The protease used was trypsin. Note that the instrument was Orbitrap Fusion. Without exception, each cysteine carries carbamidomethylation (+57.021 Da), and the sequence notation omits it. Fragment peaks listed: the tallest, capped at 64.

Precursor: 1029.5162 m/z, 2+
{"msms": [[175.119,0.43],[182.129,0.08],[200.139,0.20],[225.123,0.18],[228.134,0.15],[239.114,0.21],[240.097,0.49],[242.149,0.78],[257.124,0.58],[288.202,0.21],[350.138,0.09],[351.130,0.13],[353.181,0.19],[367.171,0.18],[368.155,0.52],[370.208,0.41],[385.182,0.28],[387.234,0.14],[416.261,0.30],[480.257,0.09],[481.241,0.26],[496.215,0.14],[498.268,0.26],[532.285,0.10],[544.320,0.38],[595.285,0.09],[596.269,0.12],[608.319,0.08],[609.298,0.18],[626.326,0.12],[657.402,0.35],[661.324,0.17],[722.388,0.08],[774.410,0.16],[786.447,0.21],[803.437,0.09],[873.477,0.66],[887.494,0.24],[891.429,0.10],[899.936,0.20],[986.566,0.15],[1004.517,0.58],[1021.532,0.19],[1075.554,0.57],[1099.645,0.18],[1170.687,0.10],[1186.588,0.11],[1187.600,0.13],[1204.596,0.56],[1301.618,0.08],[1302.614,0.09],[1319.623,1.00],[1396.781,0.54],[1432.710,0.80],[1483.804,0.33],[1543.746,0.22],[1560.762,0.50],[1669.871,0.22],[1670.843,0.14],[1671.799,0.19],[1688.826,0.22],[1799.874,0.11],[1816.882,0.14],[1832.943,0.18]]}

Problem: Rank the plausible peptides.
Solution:
1. LQQQQLDEAMSELQQLR: high

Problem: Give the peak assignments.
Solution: 175.119 = y1, 288.202 = y2, 416.261 = y3, 544.320 = y4, 657.402 = y5, 786.447 = y6, 873.477 = y7, 1004.517 = y8, 1075.554 = y9, 1204.596 = y10, 1319.623 = y11, 1432.710 = y12, 1560.762 = y13, 1688.826 = y14, 1816.882 = y15, 242.149 = b2, 370.208 = b3, 498.268 = b4, 626.326 = b5, 1186.588 = y10-H2O, 1301.618 = y11-H2O, 1543.746 = y13-NH3, 1671.799 = y14-NH3, 899.936 = y15-H2O²⁺, 225.123 = b2-NH3, 353.181 = b3-NH3, 480.257 = b4-H2O, 481.241 = b4-NH3, 608.319 = b5-H2O, 609.298 = b5-NH3, 722.388 = b6-NH3, 257.124 = internal QQ, 385.182 = internal QQQ, 1187.600 = y10-H2O isotope, 1302.614 = y11-H2O isotope

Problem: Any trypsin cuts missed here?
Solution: None.